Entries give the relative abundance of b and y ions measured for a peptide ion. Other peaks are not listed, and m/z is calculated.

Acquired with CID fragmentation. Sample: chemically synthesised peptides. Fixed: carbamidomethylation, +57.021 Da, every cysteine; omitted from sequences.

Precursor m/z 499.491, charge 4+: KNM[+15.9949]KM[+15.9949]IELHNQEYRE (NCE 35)
* 148.060,1 [y1]
* 173.430,1 [b4^3]
* 222.442,1 [b5^3]
* 234.116,2 [y3^2]
* 243.145,6 [b2]
* 259.641,2 [b4^2]
* 298.637,1 [y4^2]
* 303.151,1 [b7^3]
* 304.162,4 [y2]
* 333.159,1 [b5^2]
* 362.667,4 [y5^2]
* 363.509,1 [y8^3]
* 386.532,6 [b9^3]
* 389.701,3 [b6^2]
* 390.181,7 [b3]
* 406.523,1 [y9^3]
* 419.688,35 [y6^2]
* 454.222,12 [b7^2]
* 467.225,100 [y3]
* 467.232,100 [b11^3]
* 488.218,9 [y7^2]
* 493.230,1 [y11^3]
* 510.764,19 [b8^2]
* 518.276,20 [b4]
* 535.928,10 [y12^3]
* 544.760,47 [y8^2]
* 564.601,1 [b13^3]
* 579.294,55 [b9^2]
* 584.940,7 [y13^3]
* 596.267,74 [y4]
* 609.281,27 [y9^2]
* 616.635,11 [b14^3]
* 636.315,7 [b10^2]
* 665.311,1 [b5]
* 665.823,30 [y10^2]
* 724.326,20 [y5]
* 739.341,13 [y11^2]
* 764.866,2 [b12^2]
* 778.395,1 [b6]
* 803.388,4 [y12^2]
* 838.369,13 [y6]
* 846.398,1 [b13^2]
* 876.906,1 [y13^2]
* 907.438,1 [b7]
* 924.448,1 [b14^2]
* 975.428,1 [y7]
* 1020.522,1 [b8]
* 1088.512,1 [y8]
* 1217.555,1 [y9]

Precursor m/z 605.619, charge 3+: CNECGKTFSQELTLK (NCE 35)
* 181.126,1 [y3^2]
* 260.197,6 [y2]
* 275.081,13 [b2]
* 302.189,3 [y5^2]
* 361.245,11 [y3]
* 366.219,2 [y6^2]
* 375.139,4 [b6^2]
* 404.123,15 [b3]
* 409.735,7 [y7^2]
* 425.663,5 [b7^2]
* 474.329,19 [y4]
* 483.269,3 [y8^2]
* 499.197,15 [b8^2]
* 533.793,17 [y9^2]
* 542.713,9 [b9^2]
* 564.154,14 [b4]
* 597.840,14 [y10^2]
* 621.176,5 [b5]
* 626.351,24 [y11^2]
* 671.264,7 [b11^2]
* 706.366,66 [y12^2]
* 727.806,8 [b12^2]
* 731.430,22 [y6]
* 749.271,13 [b6]
* 770.887,100 [y13^2]
* 778.329,7 [b13^2]
* 818.462,67 [y7]
* 834.871,2 [b14^2]
* 850.318,5 [b7]
* 965.530,12 [y8]
* 997.387,7 [b8]
* 1066.578,6 [y9]
* 1084.419,1 [b9]
* 1194.673,1 [y10]
* 1212.477,1 [b10]
* 1251.694,1 [y11]

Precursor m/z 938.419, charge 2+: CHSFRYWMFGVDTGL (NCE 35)
* 290.171,2 [y3]
* 298.097,12 [b2]
* 385.129,5 [b3]
* 405.198,16 [y4]
* 504.266,10 [y5]
* 519.224,6 [b7^2]
* 532.197,10 [b4]
* 561.288,21 [y6]
* 584.744,9 [b8^2]
* 658.279,18 [b9^2]
* 686.789,79 [b10^2]
* 688.298,16 [b5]
* 708.356,68 [y7]
* 736.324,88 [b11^2]
* 746.358,4 [y12^2]
* 793.837,93 [b12^2]
* 839.397,44 [y8]
* 844.361,85 [b13^2]
* 851.362,38 [b6]
* 858.404,10 [y14^2]
* 872.872,80 [b14^2]
* 1025.476,13 [y9]
* 1037.441,53 [b7]
* 1168.482,100 [b8]
* 1188.539,9 [y10]
* 1315.550,86 [b9]
* 1344.641,6 [y11]
* 1372.571,15 [b10]
* 1471.640,50 [b11]
* 1491.709,12 [y12]
* 1578.741,21 [y13]
* 1586.667,6 [b12]
* 1744.736,1 [b14]

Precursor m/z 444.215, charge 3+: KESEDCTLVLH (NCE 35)
* 156.077,8 [y1]
* 173.092,1 [b3^2]
* 184.618,2 [y3^2]
* 237.613,1 [b4^2]
* 241.160,17 [y4^2]
* 258.145,2 [b2]
* 269.161,17 [y2]
* 291.684,18 [y5^2]
* 295.127,5 [b5^2]
* 345.177,3 [b3]
* 368.229,100 [y3]
* 371.699,26 [y6^2]
* 375.142,31 [b6^2]
* 425.666,66 [b7^2]
* 429.213,9 [y7^2]
* 474.219,8 [b4]
* 481.313,78 [y4]
* 482.208,68 [b8^2]
* 493.734,1 [y8^2]
* 531.742,18 [b9^2]
* 537.250,3 [y9^2]
* 582.361,46 [y5]
* 588.284,6 [b10^2]
* 589.246,12 [b5]
* 601.772,12 [y10^2]
* 742.392,2 [y6]
* 749.277,12 [b6]
* 850.325,11 [b7]
* 857.419,1 [y7]
* 963.409,1 [b8]
* 986.461,1 [y8]
* 1062.477,1 [b9]

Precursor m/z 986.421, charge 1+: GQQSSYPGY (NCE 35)
* 314.146,1 [b3]
* 336.155,6 [y3]
* 401.178,5 [b4]
* 488.210,5 [b5]
* 499.219,12 [y4]
* 586.251,2 [y5]
* 651.273,100 [b6]
* 673.283,3 [y6]
* 748.326,1 [b7]
* 801.341,6 [y7]
* 805.348,9 [b8]

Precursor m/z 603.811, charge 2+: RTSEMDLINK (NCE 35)
* 258.156,2 [b2]
* 261.156,34 [y2]
* 303.139,1 [b5^2]
* 345.188,1 [b3]
* 367.199,1 [y6^2]
* 374.240,7 [y3]
* 417.195,4 [b7^2]
* 431.721,1 [y7^2]
* 473.737,4 [b8^2]
* 474.231,19 [b4]
* 475.237,5 [y8^2]
* 487.324,69 [y4]
* 525.760,1 [y9^2]
* 605.271,1 [b5]
* 720.298,99 [b6]
* 733.391,5 [y6]
* 833.382,49 [b7]
* 862.434,2 [y7]
* 946.466,100 [b8]
* 949.466,3 [y8]
* 1050.514,4 [y9]
* 1060.509,31 [b9]

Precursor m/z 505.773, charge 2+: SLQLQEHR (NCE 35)
* 175.119,11 [y1]
* 201.123,17 [b2]
* 285.143,1 [y4^2]
* 312.178,37 [y2]
* 329.182,27 [b3]
* 341.685,1 [y5^2]
* 405.714,56 [y6^2]
* 418.717,1 [b7^2]
* 441.220,39 [y3]
* 442.266,20 [b4]
* 462.257,16 [y7^2]
* 569.279,76 [y4]
* 570.325,19 [b5]
* 682.363,100 [y5]
* 699.367,7 [b6]
* 810.422,53 [y6]
* 836.426,15 [b7]
* 923.506,1 [y7]

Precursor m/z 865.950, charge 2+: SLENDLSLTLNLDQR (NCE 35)
* 303.178,35 [y2]
* 330.166,2 [b3]
* 418.204,24 [y3]
* 430.235,1 [y7^2]
* 444.209,3 [b4]
* 530.293,1 [y9^2]
* 531.289,23 [y4]
* 559.236,12 [b5]
* 586.835,1 [y10^2]
* 644.349,3 [y11^2]
* 645.331,100 [y5]
* 672.320,18 [b6]
* 701.370,1 [y12^2]
* 758.416,55 [y6]
* 759.352,23 [b7]
* 765.892,12 [y13^2]
* 822.434,2 [y14^2]
* 859.463,56 [y7]
* 872.436,2 [b8]
* 972.547,48 [y8]
* 973.484,26 [b9]
* 1059.579,83 [y9]
* 1086.568,14 [b10]
* 1172.663,25 [y10]
* 1200.611,10 [b11]
* 1287.690,9 [y11]
* 1313.695,20 [b12]
* 1401.733,8 [y12]
* 1428.722,15 [b13]
* 1530.776,2 [y13]
* 1556.780,4 [b14]

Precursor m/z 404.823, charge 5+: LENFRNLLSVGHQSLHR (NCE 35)
* 142.425,1 [y3^3]
* 171.436,2 [y4^3]
* 175.119,6 [y1]
* 213.135,3 [y3^2]
* 214.122,1 [y5^3]
* 243.134,9 [b2]
* 256.651,1 [y4^2]
* 259.809,3 [y6^3]
* 278.816,2 [y7^3]
* 312.178,6 [y2]
* 320.680,1 [y5^2]
* 330.677,3 [b5^2]
* 340.849,12 [y9^3]
* 357.177,13 [b3]
* 378.544,8 [y10^3]
* 389.209,9 [y6^2]
* 416.239,2 [y11^3]
* 417.720,25 [y7^2]
* 425.262,1 [y3]
* 444.240,14 [b7^2]
* 454.253,1 [y12^3]
* 460.918,3 [b12^3]
* 467.254,16 [y8^2]
* 500.782,11 [b8^2]
* 504.245,2 [b4]
* 506.287,27 [y13^3]
* 510.770,100 [y9^2]
* 512.294,19 [y4]
* 532.615,4 [b14^3]
* 544.298,3 [b9^2]
* 555.310,5 [y14^3]
* 567.312,10 [y10^2]
* 593.324,2 [y15^3]
* 593.833,2 [b10^2]
* 622.343,1 [b11^2]
* 636.338,1 [y16^3]
* 640.353,3 [y5]
* 660.346,2 [b5]
* 754.902,1 [b13^2]
* 774.389,1 [b6]
* 777.411,1 [y6]
* 834.433,1 [y7]
* 887.473,1 [b7]
* 889.482,1 [y15^2]
* 933.501,1 [y8]
* 1000.557,1 [b8]

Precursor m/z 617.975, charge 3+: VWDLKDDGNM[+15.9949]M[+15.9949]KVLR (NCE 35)
* 175.119,3 [y1]
* 258.187,13 [y4^2]
* 286.155,24 [b2]
* 288.203,11 [y2]
* 379.198,3 [b6^2]
* 387.271,9 [y3]
* 401.182,25 [b3]
* 405.222,3 [y6^2]
* 462.244,7 [y7^2]
* 465.222,4 [b8^2]
* 490.754,47 [y8^2]
* 514.266,14 [b4]
* 515.366,7 [y4]
* 522.243,6 [b9^2]
* 548.268,34 [y9^2]
* 605.781,49 [y10^2]
* 642.361,11 [b5]
* 662.402,3 [y5]
* 669.829,48 [y11^2]
* 726.371,40 [y12^2]
* 733.326,11 [b12^2]
* 757.388,18 [b6]
* 783.884,100 [y13^2]
* 809.437,6 [y6]
* 839.402,22 [b14^2]
* 872.415,25 [b7]
* 876.924,43 [y14^2]
* 923.480,3 [y7]
* 929.436,4 [b8]
* 980.502,4 [y8]
* 1043.479,6 [b9]
* 1095.529,2 [y9]
* 1190.515,1 [b10]
* 1210.555,1 [y10]
* 1338.650,2 [y11]

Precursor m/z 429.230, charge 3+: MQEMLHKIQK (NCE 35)
* 138.089,1 [y2^2]
* 147.113,5 [y1]
* 260.106,18 [b2]
* 275.171,1 [y2]
* 327.208,3 [y5^2]
* 383.750,4 [y6^2]
* 385.670,10 [b6^2]
* 388.255,6 [y3]
* 389.149,8 [b3]
* 449.271,10 [y7^2]
* 449.717,10 [b7^2]
* 513.792,100 [y8^2]
* 516.350,10 [y4]
* 570.289,38 [b9^2]
* 577.821,96 [y9^2]
* 633.273,1 [b5]
* 653.409,3 [y5]
* 766.493,1 [y6]
* 770.332,1 [b6]
* 897.534,1 [y7]
* 898.427,1 [b7]
* 1011.511,1 [b8]
* 1026.576,1 [y8]